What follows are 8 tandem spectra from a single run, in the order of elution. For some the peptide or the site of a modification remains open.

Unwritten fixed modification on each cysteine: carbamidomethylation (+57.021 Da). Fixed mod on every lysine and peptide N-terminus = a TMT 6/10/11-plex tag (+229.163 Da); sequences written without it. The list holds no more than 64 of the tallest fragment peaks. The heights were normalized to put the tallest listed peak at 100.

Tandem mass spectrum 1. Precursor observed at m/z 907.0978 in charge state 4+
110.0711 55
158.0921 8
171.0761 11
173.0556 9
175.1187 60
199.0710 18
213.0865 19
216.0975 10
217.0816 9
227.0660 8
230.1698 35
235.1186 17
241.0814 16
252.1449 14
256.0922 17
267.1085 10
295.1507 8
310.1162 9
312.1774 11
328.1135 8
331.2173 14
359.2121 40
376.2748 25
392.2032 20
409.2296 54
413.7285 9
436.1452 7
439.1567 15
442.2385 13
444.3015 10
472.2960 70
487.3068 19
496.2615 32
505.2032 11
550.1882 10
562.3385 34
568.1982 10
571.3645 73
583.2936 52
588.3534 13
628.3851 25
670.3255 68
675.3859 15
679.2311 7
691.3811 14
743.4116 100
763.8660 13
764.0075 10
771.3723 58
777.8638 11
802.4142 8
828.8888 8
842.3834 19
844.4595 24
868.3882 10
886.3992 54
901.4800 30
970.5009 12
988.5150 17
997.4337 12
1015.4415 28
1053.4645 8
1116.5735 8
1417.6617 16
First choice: ELVGDTGSQEGDHEPS(ph)GS(ph)ET(ph)EEDTSSSPHR, strong, 90%
Matched intensity: 78%
Backbone bonds with an ion: 21 of 29
Source protein: Small integral membrane protein 13 (SMIM13, P0DJ93)
Order taken from the database: E10-D12, P15-E21
Matched peaks:
110.0711 55 imm. H
158.0921 8 y1-NH3
171.0761 11 unassigned
173.0556 9 internal-GD
175.1187 60 y1
199.0710 18 internal-DT-H2O
213.0865 19 unassigned
216.0975 10 internal-SQ
217.0816 9 internal-DT
227.0660 8 unassigned
230.1698 35 intact tag
235.1186 17 internal-PH
241.0814 16 unassigned
252.1449 14 unassigned
256.0922 17 unassigned
267.1085 10 internal-HE
295.1507 8 y2-NH3
310.1162 9 internal-GDH
312.1774 11 y2
328.1135 8 unassigned
331.2173 14 a1
359.2121 40 b1
376.2748 25 unassigned
392.2032 20 y3-NH3
409.2296 54 y3
413.7285 9 unassigned
436.1452 7 unassigned
439.1567 15 internal-EGDH
442.2385 13 unassigned
444.3015 10 a2
472.2960 70 b2
487.3068 19 unassigned
496.2615 32 y4
505.2032 11 unassigned
550.1882 10 unassigned
562.3385 34 unassigned
568.1982 10 unassigned
571.3645 73 b3
583.2936 52 y5
588.3534 13 unassigned
628.3851 25 b4
670.3255 68 y6
675.3859 15 unassigned
679.2311 7 unassigned
691.3811 14 unassigned
743.4116 100 b5
763.8660 13 unassigned
764.0075 10 unassigned
771.3723 58 y7
777.8638 11 b13++
802.4142 8 unassigned
828.8888 8 unassigned
842.3834 19 b14++
844.4595 24 b6
868.3882 10 y8-H2O
886.3992 54 y8
901.4800 30 b7
970.5009 12 b8-H2O
988.5150 17 b8
997.4337 12 y9-H2O
1015.4415 28 y9
1053.4645 8 unassigned
1116.5735 8 b9
1417.6617 16 b12

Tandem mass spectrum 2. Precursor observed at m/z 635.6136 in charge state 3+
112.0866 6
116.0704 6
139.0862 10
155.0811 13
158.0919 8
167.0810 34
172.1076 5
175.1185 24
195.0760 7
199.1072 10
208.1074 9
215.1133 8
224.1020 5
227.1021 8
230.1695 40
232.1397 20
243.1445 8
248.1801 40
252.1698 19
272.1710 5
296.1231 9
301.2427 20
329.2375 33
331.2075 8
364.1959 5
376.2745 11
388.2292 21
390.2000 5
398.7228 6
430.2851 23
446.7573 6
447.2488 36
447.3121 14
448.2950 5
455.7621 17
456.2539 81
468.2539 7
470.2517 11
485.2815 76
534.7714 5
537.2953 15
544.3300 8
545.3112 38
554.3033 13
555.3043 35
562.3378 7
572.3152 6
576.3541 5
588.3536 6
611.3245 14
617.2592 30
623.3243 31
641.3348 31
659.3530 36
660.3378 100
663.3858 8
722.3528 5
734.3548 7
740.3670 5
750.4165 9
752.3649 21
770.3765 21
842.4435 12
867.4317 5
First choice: VTNDIS(ph)PESS(ph)PGVGR picked at isotope +1, moderate, 65% / VTNDIS(ph)PES(ph)SPGVGR picked at isotope +1, very weak, 25%
Source protein: Pericentriolar material 1 protein (PCM1, Q15154)
Matched peaks (best match):
112.0866 6 imm. R-NH3
116.0704 6 unassigned
139.0862 10 unassigned
155.0811 13 unassigned
158.0919 8 y1-NH3
167.0810 34 unassigned
172.1076 5 unassigned
175.1185 24 y1
195.0760 7 unassigned
199.1072 10 unassigned
208.1074 9 unassigned
215.1133 8 y2-NH3
224.1020 5 unassigned
227.1021 8 unassigned
230.1695 40 intact tag
232.1397 20 y2
243.1445 8 y5++
248.1801 40 unassigned
252.1698 19 unassigned
272.1710 5 unassigned
296.1231 9 unassigned
301.2427 20 a1
329.2375 33 b1
331.2075 8 y3
364.1959 5 unassigned
376.2745 11 unassigned
388.2292 21 y4
390.2000 5 unassigned
398.7228 6 unassigned
430.2851 23 b2
446.7573 6 unassigned
447.2488 36 unassigned
447.3121 14 unassigned
448.2950 5 unassigned
455.7621 17 unassigned
456.2539 81 unassigned
468.2539 7 y5-NH3
470.2517 11 unassigned
485.2815 76 y5
534.7714 5 unassigned
537.2953 15 unassigned
544.3300 8 b3
545.3112 38 unassigned
554.3033 13 y6-H3PO4
555.3043 35 y6-H3PO4 M+1
562.3378 7 unassigned
572.3152 6 unassigned
576.3541 5 unassigned
588.3536 6 unassigned
611.3245 14 unassigned
617.2592 30 unassigned
623.3243 31 unassigned
641.3348 31 unassigned
659.3530 36 b4
660.3378 100 unassigned
663.3858 8 unassigned
722.3528 5 unassigned
734.3548 7 unassigned
740.3670 5 unassigned
750.4165 9 unassigned
752.3649 21 unassigned
770.3765 21 y8-H3PO4
842.4435 12 unassigned
867.4317 5 y9-H3PO4

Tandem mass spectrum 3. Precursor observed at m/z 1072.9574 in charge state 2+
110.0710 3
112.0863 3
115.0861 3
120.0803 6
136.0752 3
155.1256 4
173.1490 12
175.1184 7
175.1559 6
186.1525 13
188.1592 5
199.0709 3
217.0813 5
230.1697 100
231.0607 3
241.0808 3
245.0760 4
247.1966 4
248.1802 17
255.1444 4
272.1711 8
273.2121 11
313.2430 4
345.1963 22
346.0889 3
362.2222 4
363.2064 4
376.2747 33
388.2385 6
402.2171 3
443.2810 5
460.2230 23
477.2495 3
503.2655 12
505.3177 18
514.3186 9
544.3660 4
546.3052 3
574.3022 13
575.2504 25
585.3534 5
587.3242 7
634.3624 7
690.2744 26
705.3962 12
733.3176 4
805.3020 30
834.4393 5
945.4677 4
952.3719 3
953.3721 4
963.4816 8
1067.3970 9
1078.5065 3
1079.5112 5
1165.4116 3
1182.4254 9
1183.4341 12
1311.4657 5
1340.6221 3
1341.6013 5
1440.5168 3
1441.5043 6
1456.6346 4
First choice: DDDDDFDDEEAEEK, very strong, 99%
Matched intensity: 63%
Backbone bonds with an ion: 13 of 13
Source protein: Nucleophosmin (NPM1, P06748)
Order taken from the database: none
Matched peaks:
110.0710 3 unassigned
112.0863 3 unassigned
115.0861 3 unassigned
120.0803 6 imm. F
136.0752 3 unassigned
155.1256 4 unassigned
173.1490 12 unassigned
175.1184 7 unassigned
175.1559 6 unassigned
186.1525 13 unassigned
188.1592 5 unassigned
199.0709 3 unassigned
217.0813 5 internal-DE-CO
230.1697 100 intact tag
231.0607 3 internal-DD
241.0808 3 unassigned
245.0760 4 internal-DE
247.1966 4 unassigned
248.1802 17 unassigned
255.1444 4 unassigned
272.1711 8 unassigned
273.2121 11 unassigned
313.2430 4 unassigned
345.1963 22 b1
346.0889 3 internal-DDD
362.2222 4 unassigned
363.2064 4 unassigned
376.2747 33 y1
388.2385 6 unassigned
402.2171 3 unassigned
443.2810 5 unassigned
460.2230 23 b2
477.2495 3 unassigned
503.2655 12 unassigned
505.3177 18 y2
514.3186 9 unassigned
544.3660 4 unassigned
546.3052 3 unassigned
574.3022 13 unassigned
575.2504 25 b3
585.3534 5 unassigned
587.3242 7 unassigned
634.3624 7 y3
690.2744 26 b4
705.3962 12 y4
733.3176 4 unassigned
805.3020 30 b5
834.4393 5 y5
945.4677 4 y6-H2O
952.3719 3 b6
953.3721 4 b6 M+1
963.4816 8 y6
1067.3970 9 b7
1078.5065 3 y7
1079.5112 5 unassigned
1165.4116 3 unassigned
1182.4254 9 b8
1183.4341 12 b8 M+1
1311.4657 5 b9
1340.6221 3 unassigned
1341.6013 5 unassigned
1440.5168 3 b10
1441.5043 6 unassigned
1456.6346 4 unassigned

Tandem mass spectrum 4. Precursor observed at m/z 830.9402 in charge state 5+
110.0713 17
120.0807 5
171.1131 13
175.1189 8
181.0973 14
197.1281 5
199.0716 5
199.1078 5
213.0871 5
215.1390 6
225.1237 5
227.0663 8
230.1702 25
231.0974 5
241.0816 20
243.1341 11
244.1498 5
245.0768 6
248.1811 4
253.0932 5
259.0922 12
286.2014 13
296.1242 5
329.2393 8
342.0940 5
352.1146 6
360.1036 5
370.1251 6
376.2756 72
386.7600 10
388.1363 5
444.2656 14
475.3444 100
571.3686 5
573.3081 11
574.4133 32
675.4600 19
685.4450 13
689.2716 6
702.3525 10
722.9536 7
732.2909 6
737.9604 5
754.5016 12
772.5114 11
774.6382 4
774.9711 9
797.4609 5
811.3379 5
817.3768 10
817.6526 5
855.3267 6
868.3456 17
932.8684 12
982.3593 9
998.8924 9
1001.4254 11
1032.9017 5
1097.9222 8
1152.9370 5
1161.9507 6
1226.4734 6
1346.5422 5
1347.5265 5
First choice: VDEEDS(ph)DEESHHDEMS(ph)EQEEELEDDPTVVK picked at isotope +2, moderate, 70% / VDEEDSDEES(ph)HHDEMS(ph)EQEEELEDDPTVVK picked at isotope +2, very weak, 15%
Source protein: Mitochondrial transcription rescue factor 1 (MTRES1, Q9P0P8)
Matched peaks (best match):
110.0713 17 imm. H
120.0807 5 unassigned
171.1131 13 internal-PT-CO
175.1189 8 unassigned
181.0973 14 internal-PT-H2O
197.1281 5 unassigned
199.0716 5 unassigned
199.1078 5 internal-PT
213.0871 5 internal-DP
215.1390 6 internal-EL-CO
225.1237 5 internal-EL-H2O
227.0663 8 internal-DE-H2O
230.1702 25 intact tag
231.0974 5 internal-EE-CO
241.0816 20 internal-EE-H2O
243.1341 11 internal-EL
244.1498 5 unassigned
245.0768 6 internal-DE
248.1811 4 unassigned
253.0932 5 internal-HD
259.0922 12 internal-EE
286.2014 13 unassigned
296.1242 5 unassigned
329.2393 8 b1
342.0940 5 internal-EDD-H2O
352.1146 6 unassigned
360.1036 5 internal-EDD
370.1251 6 internal-EEE-H2O
376.2756 72 y1
386.7600 10 y5++
388.1363 5 internal-EEE
444.2656 14 b2
475.3444 100 y2
571.3686 5 unassigned
573.3081 11 b3
574.4133 32 y3
675.4600 19 y4
685.4450 13 unassigned
689.2716 6 unassigned
702.3525 10 b4
722.9536 7 unassigned
732.2909 6 unassigned
737.9604 5 unassigned
754.5016 12 y5-H2O
772.5114 11 y5
774.6382 4 unassigned
774.9711 9 unassigned
797.4609 5 unassigned
811.3379 5 unassigned
817.3768 10 b5
817.6526 5 unassigned
855.3267 6 unassigned
868.3456 17 b13-H3PO4++
932.8684 12 b14-H3PO4++
982.3593 9 unassigned
998.8924 9 unassigned
1001.4254 11 b7-H3PO4
1032.9017 5 unassigned
1097.9222 8 unassigned
1152.9370 5 unassigned
1161.9507 6 unassigned
1226.4734 6 unassigned
1346.5422 5 b10-H3PO4
1347.5265 5 unassigned

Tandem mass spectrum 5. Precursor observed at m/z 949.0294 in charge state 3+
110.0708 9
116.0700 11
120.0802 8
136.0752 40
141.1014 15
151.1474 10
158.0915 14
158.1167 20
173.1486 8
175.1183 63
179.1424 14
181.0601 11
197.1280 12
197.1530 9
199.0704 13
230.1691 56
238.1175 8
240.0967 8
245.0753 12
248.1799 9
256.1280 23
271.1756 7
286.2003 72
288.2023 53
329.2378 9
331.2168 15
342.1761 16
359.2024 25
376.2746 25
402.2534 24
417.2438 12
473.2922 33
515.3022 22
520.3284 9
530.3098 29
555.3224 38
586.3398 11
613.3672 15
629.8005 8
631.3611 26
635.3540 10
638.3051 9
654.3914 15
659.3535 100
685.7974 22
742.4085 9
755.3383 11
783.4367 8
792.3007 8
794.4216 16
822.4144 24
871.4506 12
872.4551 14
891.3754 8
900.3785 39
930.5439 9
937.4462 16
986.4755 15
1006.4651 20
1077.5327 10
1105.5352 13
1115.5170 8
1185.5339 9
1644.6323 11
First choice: TAAGEYDS(ph)VS(ph)ES(ph)EDEEM(ox)LEIR, strong, 90%
Matched intensity: 50%
Backbone bonds with an ion: 10 of 20
Source protein: GTP-binding protein 4 (GTPBP4, Q9BZE4)
Order taken from the database: S8-L18
Matched peaks:
110.0708 9 unassigned
116.0700 11 unassigned
120.0802 8 unassigned
136.0752 40 imm. Y
141.1014 15 unassigned
151.1474 10 unassigned
158.0915 14 y1-NH3
158.1167 20 unassigned
173.1486 8 unassigned
175.1183 63 y1
179.1424 14 unassigned
181.0601 11 unassigned
197.1280 12 unassigned
197.1530 9 unassigned
199.0704 13 unassigned
230.1691 56 intact tag
238.1175 8 unassigned
240.0967 8 unassigned
245.0753 12 unassigned
248.1799 9 unassigned
256.1280 23 unassigned
271.1756 7 y2-NH3
286.2003 72 unassigned
288.2023 53 y2
329.2378 9 unassigned
331.2168 15 b1
342.1761 16 unassigned
359.2024 25 unassigned
376.2746 25 unassigned
402.2534 24 b2
417.2438 12 y3
473.2922 33 b3
515.3022 22 unassigned
520.3284 9 unassigned
530.3098 29 b4
555.3224 38 unassigned
586.3398 11 unassigned
613.3672 15 y5-CH4SO
629.8005 8 unassigned
631.3611 26 a5
635.3540 10 unassigned
638.3051 9 unassigned
654.3914 15 unassigned
659.3535 100 b5
685.7974 22 unassigned
742.4085 9 y6-CH4SO
755.3383 11 unassigned
783.4367 8 unassigned
792.3007 8 unassigned
794.4216 16 a6
822.4144 24 b6
871.4506 12 y7-CH4SO
872.4551 14 unassigned
891.3754 8 unassigned
900.3785 39 unassigned
930.5439 9 unassigned
937.4462 16 b7
986.4755 15 y8-CH4SO
1006.4651 20 b8-H3PO4
1077.5327 10 unassigned
1105.5352 13 b9-H3PO4
1115.5170 8 y9-CH4SO
1185.5339 9 unassigned
1644.6323 11 unassigned

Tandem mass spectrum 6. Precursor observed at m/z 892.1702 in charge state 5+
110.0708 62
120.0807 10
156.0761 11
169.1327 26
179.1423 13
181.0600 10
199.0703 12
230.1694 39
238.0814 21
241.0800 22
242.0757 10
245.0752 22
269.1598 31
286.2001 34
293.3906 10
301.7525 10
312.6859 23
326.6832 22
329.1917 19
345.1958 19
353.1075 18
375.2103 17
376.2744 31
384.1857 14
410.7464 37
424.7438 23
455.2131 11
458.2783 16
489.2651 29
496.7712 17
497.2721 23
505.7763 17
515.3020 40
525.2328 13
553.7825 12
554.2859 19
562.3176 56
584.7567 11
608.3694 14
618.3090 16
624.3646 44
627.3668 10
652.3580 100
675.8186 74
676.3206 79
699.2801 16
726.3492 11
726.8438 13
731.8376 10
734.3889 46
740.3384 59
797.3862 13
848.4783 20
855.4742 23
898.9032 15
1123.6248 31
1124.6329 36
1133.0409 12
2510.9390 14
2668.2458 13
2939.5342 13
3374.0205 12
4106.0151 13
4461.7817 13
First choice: DLGHPVEEEDELES(ph)GDQEDEDDES(ph)EDPGKDLDHI picked at isotope +2, strong, 85%
Matched intensity: 62%
Backbone bonds with an ion: 15 of 33
Source protein: General vesicular transport factor p115 (USO1, O60763)
Order taken from the database: L12-D26, P27-D30, H33-I34
Matched peaks:
110.0708 62 imm. H
120.0807 10 unassigned
156.0761 11 unassigned
169.1327 26 unassigned
179.1423 13 unassigned
181.0600 10 unassigned
199.0703 12 unassigned
230.1694 39 intact tag
238.0814 21 unassigned
241.0800 22 unassigned
242.0757 10 unassigned
245.0752 22 internal-ED
269.1598 31 y2
286.2001 34 unassigned
293.3906 10 unassigned
301.7525 10 unassigned
312.6859 23 unassigned
326.6832 22 b4++
329.1917 19 unassigned
345.1958 19 b1
353.1075 18 unassigned
375.2103 17 b5++
376.2744 31 unassigned
384.1857 14 y3
410.7464 37 unassigned
424.7438 23 b6++
455.2131 11 internal-PVEE
458.2783 16 b2
489.2651 29 b7++
496.7712 17 unassigned
497.2721 23 y4
505.7763 17 unassigned
515.3020 40 b3
525.2328 13 unassigned
553.7825 12 b8++
554.2859 19 b8++ M+1
562.3176 56 y8++
584.7567 11 unassigned
608.3694 14 unassigned
618.3090 16 b9++
624.3646 44 a4
627.3668 10 internal-DPGK
652.3580 100 b4
675.8186 74 b10++
676.3206 79 b10++ M+1
699.2801 16 internal-PVEEED
726.3492 11 unassigned
726.8438 13 unassigned
731.8376 10 unassigned
734.3889 46 unassigned
740.3384 59 b11++
797.3862 13 unassigned
848.4783 20 b6
855.4742 23 internal-PGKDLD
898.9032 15 unassigned
1123.6248 31 y8
1124.6329 36 y8 M+1
1133.0409 12 unassigned
2510.9390 14 unassigned
2668.2458 13 unassigned
2939.5342 13 unassigned
3374.0205 12 unassigned
4106.0151 13 unassigned
4461.7817 13 unassigned

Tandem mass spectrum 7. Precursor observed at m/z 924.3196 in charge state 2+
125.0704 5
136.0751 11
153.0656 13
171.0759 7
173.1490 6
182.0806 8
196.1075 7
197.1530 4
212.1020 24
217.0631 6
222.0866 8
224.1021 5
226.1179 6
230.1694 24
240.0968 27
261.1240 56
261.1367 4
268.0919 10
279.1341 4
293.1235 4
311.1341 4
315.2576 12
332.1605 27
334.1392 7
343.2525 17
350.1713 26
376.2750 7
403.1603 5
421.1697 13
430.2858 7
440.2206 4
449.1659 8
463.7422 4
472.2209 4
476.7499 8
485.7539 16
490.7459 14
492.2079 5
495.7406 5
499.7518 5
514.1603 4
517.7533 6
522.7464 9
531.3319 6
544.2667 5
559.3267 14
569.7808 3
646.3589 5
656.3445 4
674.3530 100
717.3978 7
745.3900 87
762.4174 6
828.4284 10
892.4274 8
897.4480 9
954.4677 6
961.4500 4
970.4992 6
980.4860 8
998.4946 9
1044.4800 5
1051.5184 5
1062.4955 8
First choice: ISEDAM(ox)S(ph)TAS(ph)S(ph)TY, very weak, 20% / ISEDAM(ox)S(ph)TAS(ph)ST(ph)Y, very weak, 20% / ISEDAM(ox)S(ph)TASS(ph)T(ph)Y, very weak, 10% / ISEDAM(ox)STAS(ph)S(ph)T(ph)Y, very weak, 5%
Matched peaks (best match):
125.0704 5 unassigned
136.0751 11 imm. Y
153.0656 13 unassigned
171.0759 7 unassigned
173.1490 6 unassigned
182.0806 8 y1
196.1075 7 unassigned
197.1530 4 unassigned
212.1020 24 unassigned
217.0631 6 unassigned
222.0866 8 unassigned
224.1021 5 unassigned
226.1179 6 unassigned
230.1694 24 intact tag
240.0968 27 unassigned
261.1240 56 unassigned
261.1367 4 unassigned
268.0919 10 unassigned
279.1341 4 unassigned
293.1235 4 unassigned
311.1341 4 unassigned
315.2576 12 a1
332.1605 27 unassigned
334.1392 7 unassigned
343.2525 17 b1
350.1713 26 unassigned
376.2750 7 unassigned
403.1603 5 unassigned
421.1697 13 unassigned
430.2858 7 b2
440.2206 4 unassigned
449.1659 8 unassigned
463.7422 4 unassigned
472.2209 4 unassigned
476.7499 8 unassigned
485.7539 16 unassigned
490.7459 14 unassigned
492.2079 5 unassigned
495.7406 5 unassigned
499.7518 5 unassigned
514.1603 4 unassigned
517.7533 6 unassigned
522.7464 9 unassigned
531.3319 6 a3
544.2667 5 unassigned
559.3267 14 b3
569.7808 3 unassigned
646.3589 5 a4
656.3445 4 b4-H2O
674.3530 100 b4
717.3978 7 a5
745.3900 87 b5
762.4174 6 unassigned
828.4284 10 b6-CH4SO
892.4274 8 b6
897.4480 9 unassigned
954.4677 6 unassigned
961.4500 4 b7-H3PO4
970.4992 6 unassigned
980.4860 8 unassigned
998.4946 9 unassigned
1044.4800 5 unassigned
1051.5184 5 unassigned
1062.4955 8 b8-H3PO4

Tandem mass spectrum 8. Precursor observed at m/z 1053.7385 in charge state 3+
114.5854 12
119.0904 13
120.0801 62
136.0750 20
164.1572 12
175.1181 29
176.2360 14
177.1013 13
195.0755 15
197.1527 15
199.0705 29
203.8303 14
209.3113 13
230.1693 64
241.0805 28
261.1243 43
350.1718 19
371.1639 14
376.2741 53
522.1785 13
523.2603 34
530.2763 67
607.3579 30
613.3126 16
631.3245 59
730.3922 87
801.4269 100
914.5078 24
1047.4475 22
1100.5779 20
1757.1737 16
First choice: GQDTVAIEGFT(ph)DEEDT(ph)ES(ph)GGEGQYR, moderate, 75%
Matched peaks:
114.5854 12 unassigned
119.0904 13 unassigned
120.0801 62 imm. F
136.0750 20 imm. Y
164.1572 12 unassigned
175.1181 29 y1
176.2360 14 unassigned
177.1013 13 unassigned
195.0755 15 unassigned
197.1527 15 unassigned
199.0705 29 unassigned
203.8303 14 unassigned
209.3113 13 unassigned
230.1693 64 intact tag
241.0805 28 unassigned
261.1243 43 unassigned
350.1718 19 unassigned
371.1639 14 unassigned
376.2741 53 unassigned
522.1785 13 unassigned
523.2603 34 y4
530.2763 67 b3
607.3579 30 unassigned
613.3126 16 b4-H2O
631.3245 59 b4
730.3922 87 b5
801.4269 100 b6
914.5078 24 b7
1047.4475 22 unassigned
1100.5779 20 b9
1757.1737 16 unassigned

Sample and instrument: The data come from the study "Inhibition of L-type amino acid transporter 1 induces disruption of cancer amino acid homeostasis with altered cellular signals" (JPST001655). Taxonomy: Homo sapiens. Phosphoproteomics of three human biliary tract cancer cell lines treated briefly with the LAT1 inhibitor JPH203 versus untreated controls. Cells were treated for 15 or 30 minutes to find immediate phosphorylation signaling changes. The sample: material: biliary tract cancer cells; strain: KKU-100; time: 15 min; extract: Fe(III)-IMAC phosphopeptide enrichment. Digestion was done with trypsin. MS used: Q Exactive.